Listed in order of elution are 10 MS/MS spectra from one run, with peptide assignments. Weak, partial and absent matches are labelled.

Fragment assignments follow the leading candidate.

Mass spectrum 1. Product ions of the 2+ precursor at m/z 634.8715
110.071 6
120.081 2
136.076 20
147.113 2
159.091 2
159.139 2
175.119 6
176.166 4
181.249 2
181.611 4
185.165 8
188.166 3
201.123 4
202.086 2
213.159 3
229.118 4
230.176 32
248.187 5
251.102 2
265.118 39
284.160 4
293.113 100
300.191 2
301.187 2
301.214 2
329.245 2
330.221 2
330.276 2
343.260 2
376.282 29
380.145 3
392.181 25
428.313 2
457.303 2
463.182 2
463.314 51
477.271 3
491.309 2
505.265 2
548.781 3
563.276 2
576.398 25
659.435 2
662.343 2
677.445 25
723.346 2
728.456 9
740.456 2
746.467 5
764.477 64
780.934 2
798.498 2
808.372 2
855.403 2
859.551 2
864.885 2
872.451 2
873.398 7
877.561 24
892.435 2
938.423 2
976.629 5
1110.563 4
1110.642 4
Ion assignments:
  376.282 y1 +K(tmt)
  463.314 y2 +S
  576.398 y3 +L
  677.445 y4 +T
  764.477 y5 +S
  877.561 y6 +I
  976.629 y7 +V
  293.113 b2 +YE
  392.181 b3 +V
  505.265 b4 +I
  659.435 y4-H2O
  330.221 y4-H2O++
  746.467 y5-H2O
  859.551 y6-H2O
  265.118 a2
  477.271 a4
  185.165 int. VI-CO
  201.123 int. IS
  213.159 int. VI
  229.118 int. EV
  300.191 int. VIS
  136.076 Imm-Y
Assignment: YEVISTLSK(tmt)
Estimated confidence: 0.99
Modifications: a TMT 6/10/11-plex tag on K9 | Calculated monoisotopic mass: 1267.7227 Da | Intensity explained: 75% | Bonds covered: 7 of 8 | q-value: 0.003

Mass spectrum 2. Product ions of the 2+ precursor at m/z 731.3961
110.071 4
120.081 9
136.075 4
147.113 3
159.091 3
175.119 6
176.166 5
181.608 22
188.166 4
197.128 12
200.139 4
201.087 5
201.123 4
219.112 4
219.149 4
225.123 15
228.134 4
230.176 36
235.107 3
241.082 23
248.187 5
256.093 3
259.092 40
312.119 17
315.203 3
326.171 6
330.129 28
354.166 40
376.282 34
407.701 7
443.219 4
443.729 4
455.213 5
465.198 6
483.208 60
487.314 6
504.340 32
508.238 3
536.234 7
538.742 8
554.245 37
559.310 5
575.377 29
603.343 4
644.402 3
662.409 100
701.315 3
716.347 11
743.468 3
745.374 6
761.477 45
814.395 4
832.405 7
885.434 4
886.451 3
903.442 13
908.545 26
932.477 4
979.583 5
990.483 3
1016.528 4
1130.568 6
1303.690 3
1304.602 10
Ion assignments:
  559.310 b3 +(tmt)-NSQ
  745.374 b5 +GE
  832.405 b6 +S
  903.442 b7 +A
  1016.528 b8 +L
  1130.568 b9 +N
  201.123 y2-H2O
  886.451 y9-NH3
  814.395 b6-H2O
  885.434 b7-H2O
Assignment: (tmt)-NSQGESALNLSL
Estimated confidence: 0.80

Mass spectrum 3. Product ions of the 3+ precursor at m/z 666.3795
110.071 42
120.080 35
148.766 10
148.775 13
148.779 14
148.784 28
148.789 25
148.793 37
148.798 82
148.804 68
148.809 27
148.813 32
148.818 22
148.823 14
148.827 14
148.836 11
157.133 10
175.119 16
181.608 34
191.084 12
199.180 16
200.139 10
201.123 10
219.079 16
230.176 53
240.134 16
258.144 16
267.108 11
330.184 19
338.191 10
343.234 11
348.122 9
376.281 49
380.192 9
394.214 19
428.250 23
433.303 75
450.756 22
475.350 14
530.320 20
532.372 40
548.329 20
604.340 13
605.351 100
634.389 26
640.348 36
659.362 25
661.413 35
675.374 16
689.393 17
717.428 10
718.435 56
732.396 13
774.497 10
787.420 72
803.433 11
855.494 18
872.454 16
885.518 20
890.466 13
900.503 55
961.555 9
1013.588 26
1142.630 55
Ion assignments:
  376.281 y1 +K(tmt)
  433.303 y2 +G
  548.329 y3 +N(deam)
  605.351 y4 +G
  718.435 y5 +L
  855.494 y6 +H
  428.250 y6++
  530.320 b4
  659.362 b5 +E
  787.420 b6 +Q
  900.503 b7 +L
  1013.588 b8 +L
  1142.630 b9 +E
  640.348 b10++ +H
  110.071 Imm-H
Assignment: (tmt)-GATAEQLLEHLGN(deam)GK(tmt)
Estimated confidence: 0.99
Modifications: a TMT 6/10/11-plex tag on the N-terminus, deamidation on N13 and a TMT 6/10/11-plex tag on K15 | Calculated monoisotopic mass: 1996.0995 Da | Intensity explained: 40% | Bonds covered: 11 of 14 | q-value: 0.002

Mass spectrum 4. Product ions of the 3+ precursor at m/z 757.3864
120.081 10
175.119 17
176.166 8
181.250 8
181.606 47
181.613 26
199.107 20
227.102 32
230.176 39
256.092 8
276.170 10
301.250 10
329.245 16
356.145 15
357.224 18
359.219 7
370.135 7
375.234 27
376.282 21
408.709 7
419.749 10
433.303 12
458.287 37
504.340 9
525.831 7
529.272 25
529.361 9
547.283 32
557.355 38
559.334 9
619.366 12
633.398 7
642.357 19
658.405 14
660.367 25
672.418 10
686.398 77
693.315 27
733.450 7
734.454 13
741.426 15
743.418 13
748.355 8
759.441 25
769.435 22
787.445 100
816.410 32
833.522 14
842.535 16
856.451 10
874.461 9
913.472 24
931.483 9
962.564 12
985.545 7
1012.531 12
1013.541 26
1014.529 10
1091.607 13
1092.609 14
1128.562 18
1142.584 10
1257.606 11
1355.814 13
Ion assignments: none made
Assignment: unidentified

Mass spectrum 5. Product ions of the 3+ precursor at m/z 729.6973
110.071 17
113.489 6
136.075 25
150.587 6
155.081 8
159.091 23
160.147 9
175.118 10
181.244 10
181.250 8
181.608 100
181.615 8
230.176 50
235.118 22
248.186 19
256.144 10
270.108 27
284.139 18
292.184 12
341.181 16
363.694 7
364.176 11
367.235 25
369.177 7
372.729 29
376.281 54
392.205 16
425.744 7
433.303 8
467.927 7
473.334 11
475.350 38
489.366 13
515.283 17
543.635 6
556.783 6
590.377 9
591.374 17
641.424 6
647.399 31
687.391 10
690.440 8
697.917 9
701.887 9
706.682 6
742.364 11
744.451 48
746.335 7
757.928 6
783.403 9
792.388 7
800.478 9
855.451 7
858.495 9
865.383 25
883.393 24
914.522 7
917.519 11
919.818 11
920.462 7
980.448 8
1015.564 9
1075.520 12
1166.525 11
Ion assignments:
  376.281 y1 +K(tmt)
  475.350 y2 +V
  590.377 y3 +D
  647.399 y4 +G
  744.451 y5 +P
  372.729 y5++
  858.495 y6 +N
  235.118 b2 +HP
  883.393 b8
  980.448 b9 +P
  1166.525 b10 +W
  364.176 b3-H2O
  865.383 b8-H2O
  270.108 int. PGD
  369.177 int. PGDV
  110.071 Imm-H
  136.075 Imm-Y
  159.091 Imm-W
Assignment: HPFDGITDPWYNPGDVK(tmt)
Estimated confidence: 0.99
Modifications: a TMT 6/10/11-plex tag on K17 | Calculated monoisotopic mass: 2186.0636 Da | Intensity explained: 41% | Bonds covered: 10 of 16 | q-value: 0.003

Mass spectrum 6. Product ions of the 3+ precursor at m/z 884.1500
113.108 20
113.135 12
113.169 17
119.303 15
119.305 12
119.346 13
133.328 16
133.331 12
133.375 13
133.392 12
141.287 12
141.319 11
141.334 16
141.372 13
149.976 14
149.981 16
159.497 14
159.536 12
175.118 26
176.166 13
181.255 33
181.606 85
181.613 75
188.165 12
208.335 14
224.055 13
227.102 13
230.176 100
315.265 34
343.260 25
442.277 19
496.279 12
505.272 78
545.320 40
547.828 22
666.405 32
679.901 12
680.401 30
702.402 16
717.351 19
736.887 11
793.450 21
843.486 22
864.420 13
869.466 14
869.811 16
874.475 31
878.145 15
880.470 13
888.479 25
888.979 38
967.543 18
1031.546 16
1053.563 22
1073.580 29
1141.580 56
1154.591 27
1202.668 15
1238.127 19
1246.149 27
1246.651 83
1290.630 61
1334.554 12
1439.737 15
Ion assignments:
  175.118 y1 +R
  505.272 y4 +TQT
  717.351 y6 +PD
  864.420 y7 +F
  1290.630 y11
  888.479 y13++ +QK(tmt)
  343.260 b1 +(tmt)-I
  545.320 b3 +SD
  874.475 b6 +LTD
  680.401 b8++ +QK(tmt)
  793.450 b10++ +PE
  315.265 a1
  878.145 prec-NH3+++
  702.402 int. TDQK(tmt)
  888.979 y13++ isotope
Assignment: (tmt)-ISDLTDQK(tmt)PEVTFPDTQTR picked at isotope +1
Estimated confidence: 0.85
Modifications: a TMT 6/10/11-plex tag on the N-terminus and a TMT 6/10/11-plex tag on K8 | Calculated monoisotopic mass: 2648.4063 Da | Intensity explained: 30% | Bonds covered: 9 of 18

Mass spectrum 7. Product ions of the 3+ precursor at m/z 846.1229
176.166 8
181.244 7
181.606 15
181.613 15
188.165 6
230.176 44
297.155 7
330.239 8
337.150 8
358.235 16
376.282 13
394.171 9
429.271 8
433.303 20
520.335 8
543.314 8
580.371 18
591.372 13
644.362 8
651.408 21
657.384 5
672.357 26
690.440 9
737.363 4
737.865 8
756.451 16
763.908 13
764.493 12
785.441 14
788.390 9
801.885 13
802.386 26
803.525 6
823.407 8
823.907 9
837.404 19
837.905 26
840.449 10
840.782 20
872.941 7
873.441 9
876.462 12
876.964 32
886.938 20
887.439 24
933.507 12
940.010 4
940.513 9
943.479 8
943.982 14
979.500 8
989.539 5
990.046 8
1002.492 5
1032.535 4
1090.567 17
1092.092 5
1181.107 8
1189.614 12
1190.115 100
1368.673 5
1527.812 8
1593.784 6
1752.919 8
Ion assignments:
  376.282 y1 +K(tmt)
  433.303 y2 +G
  580.371 y3 +F
  651.408 y4 +A
  764.493 y5 +I
  763.908 y12++
  876.462 y15++ +PGA
  358.235 b1 +(tmt)-Q
  429.271 b2 +A
  543.314 b3 +N
  672.357 b4 +E
  785.441 b5 +L
  1090.567 b9-NH3
  330.239 a1
  644.362 a4
  840.449 prec-NH3+++
  840.782 prec-NH3+++ isotope
Assignment: (tmt)-QANELPGAPSQEEAVIAFGK(tmt) with a sodium ion in place of a proton (+21.982 Da) (unlocalised)
Estimated confidence: 0.90

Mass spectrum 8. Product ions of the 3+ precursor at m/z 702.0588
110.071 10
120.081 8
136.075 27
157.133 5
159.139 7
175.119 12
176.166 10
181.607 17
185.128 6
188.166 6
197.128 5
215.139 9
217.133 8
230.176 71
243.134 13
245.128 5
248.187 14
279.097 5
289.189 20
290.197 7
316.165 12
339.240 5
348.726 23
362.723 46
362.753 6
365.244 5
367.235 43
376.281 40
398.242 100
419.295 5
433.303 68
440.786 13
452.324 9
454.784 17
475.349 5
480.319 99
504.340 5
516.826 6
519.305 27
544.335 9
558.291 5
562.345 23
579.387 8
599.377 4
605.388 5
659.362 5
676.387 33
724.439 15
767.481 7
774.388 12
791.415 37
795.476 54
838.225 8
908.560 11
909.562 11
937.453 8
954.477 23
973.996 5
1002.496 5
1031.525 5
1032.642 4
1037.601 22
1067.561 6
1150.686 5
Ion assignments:
  376.281 y1 +K(tmt)
  433.303 y2 +G
  562.345 y3 +E
  676.387 y4 +N
  791.415 y5 +D
  954.477 y6 +Y
  1067.561 y7 +L
  367.235 b1 +(tmt)-H
  480.319 b2 +I
  289.189 b3++ +P
  724.439 b4 +F
  362.723 b4++
  795.476 b5 +A
  398.242 b5++
  908.560 b6 +I
  454.784 b6++
  1037.601 b7 +E
  519.305 b7++
  1150.686 b8 +L
  544.335 y3-H2O
  659.362 y4-NH3
  774.388 y5-NH3
  937.453 y6-NH3
  339.240 a1
  452.324 a2
  767.481 a5
  157.133 int. AI-CO
  185.128 int. AI
  215.139 int. IE-CO
  217.133 int. PF-CO
  243.134 int. IE
  245.128 int. PF
  279.097 int. YD
  316.165 int. PFA
  110.071 Imm-H
  120.081 Imm-F
  136.075 Imm-Y
  909.562 b6 isotope
Assignment: (tmt)-HIPFAIELYDNEGK(tmt)
Estimated confidence: 0.99
Modifications: a TMT 6/10/11-plex tag on the N-terminus and a TMT 6/10/11-plex tag on K14 | Calculated monoisotopic mass: 2103.1406 Da | Intensity explained: 77% | Bonds covered: 13 of 13 | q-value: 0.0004 | Cleavage: one end was not made by the enzyme

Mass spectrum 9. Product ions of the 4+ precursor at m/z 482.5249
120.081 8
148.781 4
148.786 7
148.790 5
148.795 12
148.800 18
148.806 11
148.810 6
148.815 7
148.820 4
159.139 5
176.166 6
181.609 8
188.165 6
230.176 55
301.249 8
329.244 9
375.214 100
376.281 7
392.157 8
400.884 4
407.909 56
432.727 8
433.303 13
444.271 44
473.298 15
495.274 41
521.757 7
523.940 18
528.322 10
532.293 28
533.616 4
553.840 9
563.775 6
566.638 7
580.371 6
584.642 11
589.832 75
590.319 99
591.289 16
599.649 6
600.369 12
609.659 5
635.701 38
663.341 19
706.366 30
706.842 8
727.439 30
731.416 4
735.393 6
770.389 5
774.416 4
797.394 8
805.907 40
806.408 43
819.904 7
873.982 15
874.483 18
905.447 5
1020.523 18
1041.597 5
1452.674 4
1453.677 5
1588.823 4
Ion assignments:
  376.281 y1 +K(tmt)
  433.303 y2 +G
  580.371 y3 +F
  727.439 y4 +F
  432.727 y5++ +D(na)
  407.909 y6+++ +K(tmt)
  495.274 y8+++ +FD
  533.616 y9+++ +D
  329.244 b1 +(tmt)-V
  444.271 b2 +D
  706.366 b4 +FD
  301.249 a1
  735.393 int. DFDK(tmt)
  120.081 Imm-F
Assignment: (tmt)-VDFDK(tmt)DFFGK(tmt) + a sodium ion in place of a proton (+21.982 Da) (site open)
Estimated confidence: 0.90

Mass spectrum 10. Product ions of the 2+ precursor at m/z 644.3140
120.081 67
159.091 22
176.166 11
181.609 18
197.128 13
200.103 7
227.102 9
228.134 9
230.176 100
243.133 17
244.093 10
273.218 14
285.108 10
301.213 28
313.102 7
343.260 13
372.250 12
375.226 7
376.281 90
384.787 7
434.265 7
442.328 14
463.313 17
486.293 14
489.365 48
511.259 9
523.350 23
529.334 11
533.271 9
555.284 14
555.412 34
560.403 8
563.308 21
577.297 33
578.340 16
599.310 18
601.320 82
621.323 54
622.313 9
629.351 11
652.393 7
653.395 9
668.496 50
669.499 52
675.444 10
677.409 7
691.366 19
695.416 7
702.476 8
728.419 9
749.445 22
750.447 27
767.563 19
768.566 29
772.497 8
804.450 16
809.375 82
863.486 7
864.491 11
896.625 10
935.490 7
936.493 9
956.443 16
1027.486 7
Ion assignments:
  434.265 b2 +(tmt)-GF
  563.308 b3 +E
  809.375 b5 +MD
  956.443 b6 +F
  1027.486 b7 +A
  243.133 y2-H2O
  120.081 Imm-F
Assignment: (tmt)-GFEMDFAEL
Estimated confidence: 0.50

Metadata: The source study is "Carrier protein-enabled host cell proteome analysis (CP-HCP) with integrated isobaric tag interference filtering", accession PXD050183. organism=Escherichia coli. Conditions of this sample: strain: DH5-alpha; material: cell lysate digest; medium: LB broth. enzyme=trypsin. Note that the data were acquired on Orbitrap Fusion with HCD fragmentation.